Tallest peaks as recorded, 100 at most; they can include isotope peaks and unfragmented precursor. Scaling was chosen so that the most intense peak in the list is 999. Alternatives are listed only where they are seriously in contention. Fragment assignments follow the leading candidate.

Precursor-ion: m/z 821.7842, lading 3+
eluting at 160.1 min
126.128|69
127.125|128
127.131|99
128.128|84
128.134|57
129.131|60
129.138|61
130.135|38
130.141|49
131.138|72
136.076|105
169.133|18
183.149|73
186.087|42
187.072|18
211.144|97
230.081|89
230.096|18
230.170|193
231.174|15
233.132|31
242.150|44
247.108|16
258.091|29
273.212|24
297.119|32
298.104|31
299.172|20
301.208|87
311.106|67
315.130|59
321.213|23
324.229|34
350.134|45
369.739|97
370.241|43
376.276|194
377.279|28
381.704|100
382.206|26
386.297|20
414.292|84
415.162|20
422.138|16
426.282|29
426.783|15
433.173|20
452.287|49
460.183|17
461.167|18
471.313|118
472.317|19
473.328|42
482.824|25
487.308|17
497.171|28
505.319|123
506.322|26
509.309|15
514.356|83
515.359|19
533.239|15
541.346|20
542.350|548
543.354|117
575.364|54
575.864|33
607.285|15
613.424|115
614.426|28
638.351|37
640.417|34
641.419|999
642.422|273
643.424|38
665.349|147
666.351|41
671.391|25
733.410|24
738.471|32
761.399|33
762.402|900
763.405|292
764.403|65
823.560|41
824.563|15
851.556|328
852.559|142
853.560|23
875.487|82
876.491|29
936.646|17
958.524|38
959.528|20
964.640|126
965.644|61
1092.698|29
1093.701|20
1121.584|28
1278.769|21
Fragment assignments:
y1 +K(+229.16)	376.276
y2 +E	505.319
y3 +C(+57.02)	665.349
y4 +P	762.402
y4++	381.704
y5 +I	875.487
b1 +(+229.16)-A	301.208
b2 +I	414.292
b3 +G	471.313
b4 +A	542.350
b5 +V	641.419
b6 +P	738.471
b7 +L	851.556
b8 +I	964.640
b9 +Q	1092.698
b11 +GE	1278.769
y2-H2O	487.308
y6-CH4SO	958.524
y7-CH4SO	1121.584
a1	273.212
a2	386.297
a4	514.356
a5	613.424
a7	823.560
a8	936.646
internal-PL-CO	183.149
internal-QG	186.087
internal-GE	187.072
internal-PL	211.144
internal-PC(+57.02)-CO	230.096
internal-IQ	242.150
internal-PC(+57.02)	258.091
internal-QGE-H2O	297.119
internal-IQG	299.172
internal-YM(+15.99)	311.106
internal-QGE	315.130
internal-PLI	324.229
internal-GEY	350.134
internal-PLIQ	452.287
internal-GEYM(+15.99)	497.171
internal-PLIQG	509.309
internal-PLIQGE	638.351
immonium Y	136.076
whole tag	230.170
reporter	126.128
reporter	127.125
reporter	127.131
reporter	128.128
reporter	128.134
reporter	129.131
reporter	129.138
reporter	130.135
reporter	130.141
reporter	131.138
whole tag isotope	231.174
y1 isotope	377.279
y4++ isotope	382.206
b3 isotope	472.317
y2 isotope	506.322
a4 isotope	515.359
b4 isotope	543.354
a5 isotope	614.426
b5 isotope	642.422
b5 2nd isotope	643.424
y3 isotope	666.351
y4 isotope	763.405
y4 2nd isotope	764.403
a7 isotope	824.563
b7 isotope	852.559
b7 2nd isotope	853.560
y5 isotope	876.491
y6-CH4SO isotope	959.528
b8 isotope	965.644
b9 isotope	1093.701
Putative peptide: (+229.16)-AIGAVPLIQGEYM(+15.99)IPC(+57.02)EK(+229.16) - 99%
Intensity explained: 90%
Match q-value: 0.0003
Protein's organism: Homo sapiens
Precursor neutral mass: 2462.331 Da

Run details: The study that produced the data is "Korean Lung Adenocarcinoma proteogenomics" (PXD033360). Taxonomy: Homo sapiens. Sample conditions: material: lung tissue; clinical group: never-smoker lung adenocarcinoma without EGFR or ALK alteration; extract: tryptic peptides, high-pH reversed-phase fraction, global proteome; fraction: 6. Digestion: trypsin. Measured on Q Exactive (HCD).